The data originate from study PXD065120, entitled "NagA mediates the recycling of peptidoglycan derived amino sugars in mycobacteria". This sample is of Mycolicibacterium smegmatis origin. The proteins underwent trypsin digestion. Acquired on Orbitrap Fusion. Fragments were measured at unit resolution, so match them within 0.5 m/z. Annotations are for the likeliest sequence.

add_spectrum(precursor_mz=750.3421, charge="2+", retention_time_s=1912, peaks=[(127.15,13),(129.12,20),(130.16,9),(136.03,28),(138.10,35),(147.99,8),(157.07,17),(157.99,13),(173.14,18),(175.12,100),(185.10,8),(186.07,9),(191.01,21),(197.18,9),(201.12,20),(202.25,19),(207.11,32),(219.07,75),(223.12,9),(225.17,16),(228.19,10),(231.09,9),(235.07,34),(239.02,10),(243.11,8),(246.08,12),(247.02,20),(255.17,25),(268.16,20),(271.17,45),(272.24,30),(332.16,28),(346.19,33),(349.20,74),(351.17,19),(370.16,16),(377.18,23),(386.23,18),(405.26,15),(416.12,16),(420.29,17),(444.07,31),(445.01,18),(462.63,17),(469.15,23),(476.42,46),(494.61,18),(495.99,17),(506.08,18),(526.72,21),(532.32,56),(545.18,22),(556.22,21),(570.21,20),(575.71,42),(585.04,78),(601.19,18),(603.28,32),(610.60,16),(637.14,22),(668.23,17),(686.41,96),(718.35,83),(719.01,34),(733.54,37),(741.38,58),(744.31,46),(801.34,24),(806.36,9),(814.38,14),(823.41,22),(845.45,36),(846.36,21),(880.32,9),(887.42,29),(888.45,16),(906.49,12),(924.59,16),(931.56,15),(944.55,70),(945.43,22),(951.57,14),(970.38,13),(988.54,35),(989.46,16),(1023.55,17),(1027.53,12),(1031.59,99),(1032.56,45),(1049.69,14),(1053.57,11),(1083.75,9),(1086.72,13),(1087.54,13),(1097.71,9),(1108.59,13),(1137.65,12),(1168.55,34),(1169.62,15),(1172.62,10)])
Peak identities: 136.03 -> Y immonium, 157.07 -> y1-H2O, 175.12 -> y1, 207.11 -> a2, 235.07 -> b2, 255.17 -> y2-NH3, 332.16 -> b3-NH3, 349.20 -> b3, 420.29 -> a4, 476.42 -> y7++, 686.41 -> b6, 741.38 -> prec-H2O++, 814.38 -> y6, 951.57 -> y7
Proposed sequence: AYNVTHFTM(ox)M(ox)PR
Estimated confidence: confident
Modified residues: oxidation on M9 and oxidation on M10
Formula: C65H98N18O19S2
Theoretical neutral mass: 1498.6697 Da
Mass error: -0.0 ppm
Matched intensity: 23%
Backbone bonds with an ion: 5 of 11
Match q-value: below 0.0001
Protein: Epoxide hydrolase (MSMEI_5509, I7GFL3)
Protein positions: 334-345
Protein's organism: Mycolicibacterium smegmatis
Precursor neutral mass: 1498.670 Da
Residues whose order the peaks leave open: A1-Y2, V4-T5, F7-P11